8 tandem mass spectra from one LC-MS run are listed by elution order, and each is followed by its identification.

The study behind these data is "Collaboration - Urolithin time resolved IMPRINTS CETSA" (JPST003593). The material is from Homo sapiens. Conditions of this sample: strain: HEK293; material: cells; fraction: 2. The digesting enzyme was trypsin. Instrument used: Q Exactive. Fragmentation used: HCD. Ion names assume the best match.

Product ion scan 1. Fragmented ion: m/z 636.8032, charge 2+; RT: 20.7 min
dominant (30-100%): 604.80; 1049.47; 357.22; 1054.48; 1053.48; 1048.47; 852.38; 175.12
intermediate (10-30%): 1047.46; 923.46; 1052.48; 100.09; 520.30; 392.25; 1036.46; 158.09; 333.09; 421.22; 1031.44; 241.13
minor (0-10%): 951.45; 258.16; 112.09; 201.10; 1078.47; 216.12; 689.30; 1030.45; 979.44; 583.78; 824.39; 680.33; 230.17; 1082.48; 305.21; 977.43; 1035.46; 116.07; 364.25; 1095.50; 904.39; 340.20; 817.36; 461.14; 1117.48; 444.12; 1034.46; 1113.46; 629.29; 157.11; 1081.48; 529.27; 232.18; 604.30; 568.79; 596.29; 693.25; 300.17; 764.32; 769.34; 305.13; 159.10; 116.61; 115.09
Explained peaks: {"604.80": "precursor-64^2+", "357.22": "y3-64", "852.38": "b5", "175.12": "y1", "923.46": "a6", "520.30": "b2", "392.25": "b1", "158.09": "y1-17", "421.22": "y3", "951.45": "b6", "258.16": "y2-64", "112.09": "immonium R-17", "689.30": "y6-64", "824.39": "a5", "680.33": "b3", "305.21": "cleaved tag", "364.25": "a1", "817.36": "y7-64", "157.11": "y1-18", "529.27": "y5-64", "305.13": "y2-17"}
Candidate: [+304.2071]-SQC[+57.0215]GDVM[+15.9949]R
Reliability: very high
Mods: a TMTpro tag on the N-terminus, carbamidomethylation on C3 and oxidation on M7; Precursor error: -0.4 ppm; Matched intensity: 44%; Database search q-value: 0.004

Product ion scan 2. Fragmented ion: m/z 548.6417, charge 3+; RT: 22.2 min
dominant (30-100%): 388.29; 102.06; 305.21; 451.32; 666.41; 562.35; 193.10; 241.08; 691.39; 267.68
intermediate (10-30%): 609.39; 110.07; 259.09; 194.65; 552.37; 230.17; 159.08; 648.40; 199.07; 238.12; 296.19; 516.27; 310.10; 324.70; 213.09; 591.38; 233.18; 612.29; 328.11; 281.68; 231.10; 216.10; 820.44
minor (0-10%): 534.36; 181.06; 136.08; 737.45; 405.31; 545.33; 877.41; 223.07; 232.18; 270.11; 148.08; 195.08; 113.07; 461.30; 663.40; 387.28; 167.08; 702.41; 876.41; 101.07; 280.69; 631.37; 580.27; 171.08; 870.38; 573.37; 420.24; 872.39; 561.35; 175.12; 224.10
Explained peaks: {"102.06": "immonium E", "305.21": "cleaved tag", "451.32": "y1", "666.41": "y4", "562.35": "b2", "691.39": "b3", "267.68": "y2-18^2+", "609.39": "y3", "552.37": "y2", "648.40": "y4-18", "296.19": "y3-18^2+", "324.70": "y4-18^2+", "591.38": "y3-18", "281.68": "b2^2+", "216.10": "int(SAG)", "820.44": "b4", "534.36": "a2", "737.45": "y5", "405.31": "a1", "545.33": "b2-17", "663.40": "a3"}
Candidate: K[+304.2071]EEESAGGTK[+304.2071]
Reliability: high
Could also be: [+304.2071]-KEEESAGGTK[+304.2071] [very low]
Localization is not certain.
Mods: a TMTpro tag on K1 and a TMTpro tag on K10; Precursor error: +0.6 ppm; Matched intensity: 51%; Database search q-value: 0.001; Protein's organism: Homo sapiens

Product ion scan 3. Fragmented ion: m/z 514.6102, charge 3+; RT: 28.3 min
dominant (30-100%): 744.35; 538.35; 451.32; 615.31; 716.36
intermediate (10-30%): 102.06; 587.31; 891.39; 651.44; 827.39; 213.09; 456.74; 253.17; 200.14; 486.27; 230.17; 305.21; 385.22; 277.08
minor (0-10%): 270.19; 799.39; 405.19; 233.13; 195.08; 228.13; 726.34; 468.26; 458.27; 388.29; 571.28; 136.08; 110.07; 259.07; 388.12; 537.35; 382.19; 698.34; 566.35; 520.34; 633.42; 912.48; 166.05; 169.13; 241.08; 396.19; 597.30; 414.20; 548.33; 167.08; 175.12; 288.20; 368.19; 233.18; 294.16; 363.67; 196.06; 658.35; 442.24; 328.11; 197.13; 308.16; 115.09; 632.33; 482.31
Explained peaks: {"744.35": "b6", "538.35": "y2", "451.32": "y1", "615.31": "b5", "716.36": "a6", "102.06": "immonium E", "587.31": "a5", "891.39": "b7", "651.44": "y3", "827.39": "b7-64", "253.17": "b2-17", "486.27": "b4", "305.21": "cleaved tag", "385.22": "b3", "277.08": "int(EM[+15.9949])", "270.19": "b2", "726.34": "b6-18", "468.26": "b4-18", "458.27": "a4", "259.07": "int(EM[+15.9949]-18)", "520.34": "y2-18", "633.42": "y3-18", "597.30": "b5-18", "368.19": "b3-17", "363.67": "b6-18^2+", "308.16": "b5^2+"}
Candidate: LRDTEEM[+15.9949]LSK[+304.2071]
Reliability: very high
Mods: oxidation on M7 and a TMTpro tag on K10; Precursor error: -0.2 ppm; Matched intensity: 71%; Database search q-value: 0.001; Protein's organism: Homo sapiens

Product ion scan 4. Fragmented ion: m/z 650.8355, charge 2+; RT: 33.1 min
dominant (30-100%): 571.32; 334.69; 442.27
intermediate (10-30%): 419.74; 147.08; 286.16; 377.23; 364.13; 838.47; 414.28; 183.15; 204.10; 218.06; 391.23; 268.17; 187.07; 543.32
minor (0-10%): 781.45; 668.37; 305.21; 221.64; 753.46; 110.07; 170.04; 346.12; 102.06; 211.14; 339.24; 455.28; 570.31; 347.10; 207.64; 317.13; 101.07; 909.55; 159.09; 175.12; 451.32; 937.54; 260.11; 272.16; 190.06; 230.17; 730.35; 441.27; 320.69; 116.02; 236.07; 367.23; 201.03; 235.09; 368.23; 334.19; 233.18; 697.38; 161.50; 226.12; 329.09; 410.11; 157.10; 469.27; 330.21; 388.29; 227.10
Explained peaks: {"571.32": "b2", "442.27": "b1", "419.74": "b5^2+", "147.08": "y1", "364.13": "y3", "838.47": "b5", "414.28": "a1", "183.15": "int(PI-28)", "204.10": "y2", "218.06": "int(C[+57.0215]G)", "391.23": "b4^2+", "268.17": "int(PIG)", "187.07": "y2-17", "543.32": "a2", "781.45": "b4", "668.37": "b3", "305.21": "cleaved tag", "753.46": "a4", "110.07": "immonium H", "346.12": "y3-18", "102.06": "immonium E", "211.14": "int(PI)", "347.10": "y3-17", "317.13": "int(GVC[+57.0215])", "101.07": "immonium Q", "909.55": "a6", "937.54": "b6", "260.11": "int(VC[+57.0215])", "190.06": "int(C[+57.0215]G-28)", "730.35": "y7", "367.23": "int(PIGV)", "157.10": "int(GV)", "469.27": "b6^2+", "227.10": "int(EP)"}
Candidate: [+304.2071]-HEPIGVC[+57.0215]GQ
Reliability: very high
Mods: a TMTpro tag on the N-terminus and carbamidomethylation on C7; Precursor error: -0.1 ppm; Matched intensity: 70%; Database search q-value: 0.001

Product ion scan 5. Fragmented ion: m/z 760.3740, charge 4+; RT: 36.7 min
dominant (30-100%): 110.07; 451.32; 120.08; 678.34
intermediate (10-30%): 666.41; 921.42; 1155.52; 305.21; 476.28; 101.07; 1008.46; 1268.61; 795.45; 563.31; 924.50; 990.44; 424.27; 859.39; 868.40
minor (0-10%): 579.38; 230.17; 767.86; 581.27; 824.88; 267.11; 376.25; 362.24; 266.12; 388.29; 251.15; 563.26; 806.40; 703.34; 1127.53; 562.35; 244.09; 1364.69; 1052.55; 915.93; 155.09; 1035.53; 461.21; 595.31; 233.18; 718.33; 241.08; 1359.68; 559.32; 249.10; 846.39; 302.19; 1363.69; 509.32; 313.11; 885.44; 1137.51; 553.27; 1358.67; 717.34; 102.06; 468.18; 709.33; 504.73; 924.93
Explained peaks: {"110.07": "immonium H", "451.32": "y1", "120.08": "immonium F", "678.34": "b4", "666.41": "y3", "921.42": "b6", "1155.52": "b8", "305.21": "cleaved tag", "476.28": "b2", "101.07": "immonium Q", "1008.46": "b7", "1268.61": "b9", "795.45": "y4", "563.31": "b3", "924.50": "y5", "990.44": "b7-18", "859.39": "b13-18^2+", "868.40": "b13^2+", "579.38": "y2", "767.86": "b11^2+", "824.88": "b12^2+", "267.11": "int(HE)", "362.24": "b1", "266.12": "int(HQ)", "251.15": "int(LH)", "806.40": "b5", "703.34": "b10^2+", "1127.53": "a8", "562.35": "y2-17", "244.09": "int(DQ)", "1052.55": "y6", "915.93": "b14-18^2+", "1035.53": "y6-17", "595.31": "y7^2+", "249.10": "int(HE-18)", "885.44": "y12^2+", "1137.51": "b8-18", "102.06": "immonium E", "468.18": "int(HENS)", "924.93": "b14^2+"}
Candidate: [+304.2071]-GNSDQDSFLHENSLHQEESQK[+304.2071] selected as M+1
Reliability: very high
Mods: a TMTpro tag on the N-terminus and a TMTpro tag on K21; Matched intensity: 80%; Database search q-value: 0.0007; Protein's organism: Homo sapiens

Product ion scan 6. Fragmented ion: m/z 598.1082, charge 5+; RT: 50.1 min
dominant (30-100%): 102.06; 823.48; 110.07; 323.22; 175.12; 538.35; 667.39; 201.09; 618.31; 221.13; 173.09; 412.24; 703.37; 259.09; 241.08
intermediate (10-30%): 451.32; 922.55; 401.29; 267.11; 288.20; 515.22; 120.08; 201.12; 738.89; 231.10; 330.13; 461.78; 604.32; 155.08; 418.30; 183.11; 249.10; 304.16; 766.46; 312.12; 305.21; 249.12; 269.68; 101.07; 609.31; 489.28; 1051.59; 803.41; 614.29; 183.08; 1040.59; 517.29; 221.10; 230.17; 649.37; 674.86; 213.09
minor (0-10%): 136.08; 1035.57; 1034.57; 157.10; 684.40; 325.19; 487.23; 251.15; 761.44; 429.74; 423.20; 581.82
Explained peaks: {"102.06": "immonium E", "823.48": "y7", "110.07": "immonium H", "175.12": "y1", "538.35": "y4", "667.39": "y5", "201.09": "int(AE)", "618.31": "b8^2+", "173.09": "int(AE-28)", "412.24": "y7^2+", "703.37": "b10^2+", "259.09": "int(EE)", "241.08": "int(EE-18)", "922.55": "y8", "401.29": "y3", "267.11": "int(EH)", "288.20": "y2", "120.08": "immonium F", "201.12": "int(VT)", "738.89": "b11^2+", "231.10": "int(EE-28)", "330.13": "int(AEE)", "461.78": "y8^2+", "183.11": "int(VT-18)", "249.10": "int(EH-18)", "766.46": "y6", "312.12": "int(AEE-18)", "305.21": "cleaved tag", "269.68": "y4^2+", "609.31": "b8-18^2+", "1051.59": "y9", "803.41": "b12^2+", "183.08": "int(AE-18)", "517.29": "y9-18^2+", "649.37": "y5-18", "674.86": "b9^2+", "1035.57": "y9-17 iso1", "1034.57": "y9-17", "157.10": "int(VG)", "325.19": "y5-18^2+", "251.15": "int(HL)", "423.20": "int(GVEH)", "581.82": "y10-18^2+"}
Candidate: [+304.2071]-TFEHVTSEIGAEEAEEVGVEHLLR selected as M+1
Reliability: very high
Mods: a TMTpro tag on the N-terminus; Matched intensity: 76%; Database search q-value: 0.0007; Protein's organism: Homo sapiens

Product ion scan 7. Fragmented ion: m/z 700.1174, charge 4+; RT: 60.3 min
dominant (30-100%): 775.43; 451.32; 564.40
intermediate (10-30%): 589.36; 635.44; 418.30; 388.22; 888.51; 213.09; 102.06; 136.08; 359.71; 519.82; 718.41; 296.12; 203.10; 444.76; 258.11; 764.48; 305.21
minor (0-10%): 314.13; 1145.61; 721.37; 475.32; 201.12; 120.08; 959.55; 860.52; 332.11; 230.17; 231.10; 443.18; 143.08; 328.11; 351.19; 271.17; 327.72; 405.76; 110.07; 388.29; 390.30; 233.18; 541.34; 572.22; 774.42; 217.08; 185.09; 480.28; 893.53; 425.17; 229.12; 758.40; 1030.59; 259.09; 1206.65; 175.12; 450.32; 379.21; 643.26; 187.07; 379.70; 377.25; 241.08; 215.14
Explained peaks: {"775.43": "b5", "451.32": "y1", "564.40": "y2", "589.36": "b3", "635.44": "y3", "418.30": "b1", "888.51": "b6", "213.09": "int(DP)", "102.06": "immonium E", "718.41": "b4", "296.12": "int(PDT-18)", "203.10": "int(TE-28)", "258.11": "int(AAD)", "764.48": "y4", "305.21": "cleaved tag", "314.13": "int(PDT)", "1145.61": "b9", "475.32": "b2", "201.12": "int(DL-28)", "959.55": "b7", "860.52": "a6", "332.11": "int(TDD)", "231.10": "int(TE)", "443.18": "int(PDTE)", "143.08": "int(AA)", "328.11": "int(DDP)", "390.30": "a1", "572.22": "int(PDTEE)", "217.08": "int(TD)", "185.09": "int(DP-28)", "893.53": "y5", "229.12": "int(DL)", "758.40": "b5-17", "1030.59": "b8", "259.09": "int(EE)", "1206.65": "y8", "643.26": "int(PDTEEA)", "187.07": "int(EG)", "241.08": "int(EE-18)", "215.14": "int(LT)"}
Candidate: [+304.2071]-IGNEGLAADLTDDPDTEEALK[+304.2071] selected as M+2
Reliability: very high
Mods: a TMTpro tag on the N-terminus and a TMTpro tag on K21; Matched intensity: 76%; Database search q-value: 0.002; Protein's organism: Homo sapiens

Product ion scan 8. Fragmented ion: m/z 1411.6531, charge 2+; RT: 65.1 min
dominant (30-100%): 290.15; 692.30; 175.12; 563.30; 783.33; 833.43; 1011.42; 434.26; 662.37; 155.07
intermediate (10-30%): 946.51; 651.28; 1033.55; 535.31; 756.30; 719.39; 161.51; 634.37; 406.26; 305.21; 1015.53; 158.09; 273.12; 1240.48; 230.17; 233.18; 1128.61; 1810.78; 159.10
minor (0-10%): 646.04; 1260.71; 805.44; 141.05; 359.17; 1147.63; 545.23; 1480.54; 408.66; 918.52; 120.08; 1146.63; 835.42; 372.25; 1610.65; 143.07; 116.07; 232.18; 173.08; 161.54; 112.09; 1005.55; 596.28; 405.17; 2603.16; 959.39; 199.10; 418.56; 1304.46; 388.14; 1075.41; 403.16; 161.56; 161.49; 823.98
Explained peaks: {"290.15": "y2", "692.30": "y6-64", "175.12": "y1", "563.30": "b2", "833.43": "b5", "1011.42": "y9-64", "434.26": "b1", "662.37": "b3", "946.51": "b6", "1033.55": "b7", "535.31": "a2", "756.30": "y6", "719.39": "b4", "634.37": "a3", "406.26": "a1", "305.21": "cleaved tag", "1015.53": "b7-18", "158.09": "y1-17", "273.12": "y2-17", "1240.48": "y11-64", "1128.61": "b8-18", "1810.78": "y16-64", "805.44": "a5", "1147.63": "b8 iso1", "545.23": "y5-64", "918.52": "a6", "120.08": "immonium F", "1146.63": "b8", "112.09": "immonium R-17", "1005.55": "a7", "405.17": "y3", "388.14": "y3-17", "1075.41": "y9"}
Candidate: [+304.2071]-EEVGNISILQENDFGDFGM[+15.9949]DDR selected as M+2
Reliability: very high
Mods: a TMTpro tag on the N-terminus and oxidation on M19; Matched intensity: 71%; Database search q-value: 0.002; Protein's organism: Homo sapiens